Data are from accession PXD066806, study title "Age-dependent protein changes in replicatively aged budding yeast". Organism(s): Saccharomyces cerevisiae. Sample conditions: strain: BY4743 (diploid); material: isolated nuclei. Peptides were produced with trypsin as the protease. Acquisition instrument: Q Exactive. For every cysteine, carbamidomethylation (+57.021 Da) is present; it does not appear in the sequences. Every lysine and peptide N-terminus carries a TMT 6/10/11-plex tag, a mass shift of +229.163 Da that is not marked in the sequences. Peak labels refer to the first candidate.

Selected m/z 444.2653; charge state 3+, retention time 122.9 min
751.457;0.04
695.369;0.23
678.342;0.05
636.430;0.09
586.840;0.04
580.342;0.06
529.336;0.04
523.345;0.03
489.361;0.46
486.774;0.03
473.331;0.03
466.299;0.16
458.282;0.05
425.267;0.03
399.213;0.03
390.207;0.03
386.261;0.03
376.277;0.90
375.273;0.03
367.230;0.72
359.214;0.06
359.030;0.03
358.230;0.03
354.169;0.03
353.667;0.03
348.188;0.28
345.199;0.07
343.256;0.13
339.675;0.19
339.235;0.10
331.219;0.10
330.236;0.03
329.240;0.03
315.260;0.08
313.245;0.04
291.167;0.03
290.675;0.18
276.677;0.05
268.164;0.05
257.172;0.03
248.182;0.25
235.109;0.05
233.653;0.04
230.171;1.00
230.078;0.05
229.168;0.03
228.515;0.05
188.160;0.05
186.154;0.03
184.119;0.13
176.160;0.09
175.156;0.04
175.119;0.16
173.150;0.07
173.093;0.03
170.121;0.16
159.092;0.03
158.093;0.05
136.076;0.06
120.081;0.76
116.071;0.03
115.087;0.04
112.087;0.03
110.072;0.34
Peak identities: 376.277 y1, 489.361 y2, 636.430 y3, 751.457 y4, 367.230 b1, 184.119 b1++, 466.299 b2, 233.653 b2++, 580.342 b3, 290.675 b3++, 695.369 b4, 348.188 b4++, 678.342 b4-NH3, 339.675 b4-NH3++, 339.235 a1, 230.078 internal ND, 110.072 immonium H, 120.081 immonium F, 230.171 cleaved tag
Leading candidate: HVNDFLK
Confidence in the match: firm
Chemical formula: C56[13C]8H101N13[15N]2O15 | Monoisotopic mass: 1329.7811 Da | Precursor mass error: -5.2 ppm | Bonds covered: 6 of 6 | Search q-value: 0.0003 | Source protein: Vacuolar transporter chaperone complex subunit 4 (VTC4, P47075) | Location: 303-309 | Order not fixed by the main ion series: none